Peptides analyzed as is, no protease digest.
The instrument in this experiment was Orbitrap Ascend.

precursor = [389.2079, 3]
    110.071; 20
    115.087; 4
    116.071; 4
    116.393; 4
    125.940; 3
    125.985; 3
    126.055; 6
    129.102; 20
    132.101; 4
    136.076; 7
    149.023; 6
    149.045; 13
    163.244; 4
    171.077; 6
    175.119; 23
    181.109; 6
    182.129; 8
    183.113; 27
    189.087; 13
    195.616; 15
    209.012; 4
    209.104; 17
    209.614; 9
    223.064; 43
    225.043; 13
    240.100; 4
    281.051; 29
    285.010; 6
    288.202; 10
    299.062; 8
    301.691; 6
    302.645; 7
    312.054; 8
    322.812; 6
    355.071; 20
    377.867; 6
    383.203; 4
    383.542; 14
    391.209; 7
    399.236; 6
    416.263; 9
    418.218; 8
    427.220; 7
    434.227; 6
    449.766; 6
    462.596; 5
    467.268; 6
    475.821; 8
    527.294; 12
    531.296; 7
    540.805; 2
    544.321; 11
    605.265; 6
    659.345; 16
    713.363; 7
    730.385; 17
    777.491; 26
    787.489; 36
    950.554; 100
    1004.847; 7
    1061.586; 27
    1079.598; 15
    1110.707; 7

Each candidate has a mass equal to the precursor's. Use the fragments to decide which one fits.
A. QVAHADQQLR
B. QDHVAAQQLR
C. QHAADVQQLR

(A)
The b and y ions that match come to 7 for A, 4 for B and 4 for C.

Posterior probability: 99%
Assignments: 175.119 = y1 +R | 288.202 = y2 +L | 416.263 = y3 +Q | 544.321 = y4 +Q | 659.345 = y5 +D | 730.385 = y6 +A | 434.227 = y7^2 +H | 399.236 = y3-NH3 | 527.294 = y4-NH3 | 713.363 = y6-NH3 | 418.218 = b4-H2O | 209.614 = b4-H2O^2 | 605.265 = b6-NH3 | 302.645 = b6-H2O^2 | 383.203 = prec-H2O^3 | 110.071 = imm H